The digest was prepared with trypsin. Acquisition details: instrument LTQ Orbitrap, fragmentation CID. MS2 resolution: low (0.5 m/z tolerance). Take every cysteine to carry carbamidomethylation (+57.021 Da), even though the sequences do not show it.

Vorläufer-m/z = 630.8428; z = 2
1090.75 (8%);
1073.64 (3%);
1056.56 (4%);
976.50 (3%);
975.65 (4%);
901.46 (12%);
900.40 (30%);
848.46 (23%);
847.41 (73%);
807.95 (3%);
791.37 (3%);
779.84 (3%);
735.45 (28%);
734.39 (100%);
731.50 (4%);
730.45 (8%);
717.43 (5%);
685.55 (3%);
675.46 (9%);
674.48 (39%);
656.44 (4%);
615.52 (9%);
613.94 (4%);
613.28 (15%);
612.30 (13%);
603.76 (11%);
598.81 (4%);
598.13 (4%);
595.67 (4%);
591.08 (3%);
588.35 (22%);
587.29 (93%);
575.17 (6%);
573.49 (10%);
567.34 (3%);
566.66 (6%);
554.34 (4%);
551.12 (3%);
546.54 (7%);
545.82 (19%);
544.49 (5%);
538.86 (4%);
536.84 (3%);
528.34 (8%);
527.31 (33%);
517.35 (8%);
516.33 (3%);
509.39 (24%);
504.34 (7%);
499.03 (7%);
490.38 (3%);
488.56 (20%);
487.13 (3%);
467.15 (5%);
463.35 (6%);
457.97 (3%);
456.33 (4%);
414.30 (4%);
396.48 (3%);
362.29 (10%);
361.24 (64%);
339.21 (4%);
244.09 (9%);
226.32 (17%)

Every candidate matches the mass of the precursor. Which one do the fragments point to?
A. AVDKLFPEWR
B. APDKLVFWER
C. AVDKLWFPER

It is A, AVDKLFPEWR. Matched b and y ions per candidate: 14 for A, 3 for B and 9 for C.

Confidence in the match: firm
Peak annotations: 361.24 (y2); 490.38 (y3); 587.29 (y4); 734.39 (y5); 847.41 (y6); 975.65 (y7); 488.56 (y7++); 1090.75 (y8); 545.82 (y8++); 414.30 (b4); 527.31 (b5); 674.48 (b6); 900.40 (b8); 717.43 (y5-NH3); 1073.64 (y8-NH3); 509.39 (b5-H2O); 656.44 (b6-H2O); 362.29 (y2 isotope); 528.34 (b5 isotope); 588.35 (y4 isotope); 675.46 (b6 isotope); 735.45 (y5 isotope); 848.46 (y6 isotope); 901.46 (b8 isotope); 976.50 (y7 isotope)